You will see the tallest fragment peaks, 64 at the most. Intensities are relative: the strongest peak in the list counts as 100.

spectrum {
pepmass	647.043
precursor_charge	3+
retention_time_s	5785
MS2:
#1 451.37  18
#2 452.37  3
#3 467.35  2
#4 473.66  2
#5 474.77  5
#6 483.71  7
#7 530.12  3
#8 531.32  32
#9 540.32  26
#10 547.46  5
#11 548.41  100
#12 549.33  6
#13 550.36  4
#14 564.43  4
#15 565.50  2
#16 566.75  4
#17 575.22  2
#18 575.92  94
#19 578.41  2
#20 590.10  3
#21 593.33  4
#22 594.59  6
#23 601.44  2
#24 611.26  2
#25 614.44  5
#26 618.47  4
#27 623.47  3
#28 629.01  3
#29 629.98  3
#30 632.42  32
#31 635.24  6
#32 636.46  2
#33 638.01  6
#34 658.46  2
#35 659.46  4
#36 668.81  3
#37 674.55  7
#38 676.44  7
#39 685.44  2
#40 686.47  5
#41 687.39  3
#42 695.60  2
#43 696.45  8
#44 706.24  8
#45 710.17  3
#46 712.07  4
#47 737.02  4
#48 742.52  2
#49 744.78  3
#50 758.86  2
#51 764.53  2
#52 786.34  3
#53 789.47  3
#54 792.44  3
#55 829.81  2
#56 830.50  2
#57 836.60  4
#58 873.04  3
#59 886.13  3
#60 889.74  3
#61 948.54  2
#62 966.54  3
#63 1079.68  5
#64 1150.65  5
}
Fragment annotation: 451.37 (y1) | 548.41 (y2) | 676.44 (y3) | 789.47 (y4) | 966.54 (b6) | 1079.68 (b7) | 540.32 (b7^2+) | 1150.65 (b8) | 575.92 (b8^2+) | 632.42 (b9^2+) | 696.45 (b10^2+) | 659.46 (y3-NH3) | 948.54 (b6-H2O) | 531.32 (y7^2+ or b7-H2O^2+) | 452.37 (y1 iso1) | 549.33 (y2 iso1)
Sequences that fit:
1) (+304.21)-MSIQDSLALQPK(+304.21) (almost certain)
Mods: a TMTpro tag on the N-terminus and a TMTpro tag on K12
Formula: C73[13C]14H149N17[15N]4O25S
Monoisotopic mass: 1938.1105 Da
Explained intensity: 68%
Bond coverage: 6 of 11
Source protein: Pleckstrin homology-like domain family B member 2 (PHLDB2, Q86SQ0)
Taxon: Homo sapiens
Residues the ladder does not order: M1-S6

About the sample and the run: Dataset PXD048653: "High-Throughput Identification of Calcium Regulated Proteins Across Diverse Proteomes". Derived from Homo sapiens. For digestion, trypsin was used. Spectra were recorded on Orbitrap Eclipse using CID fragmentation. The fragment scans are low resolution (about ±0.5 m/z).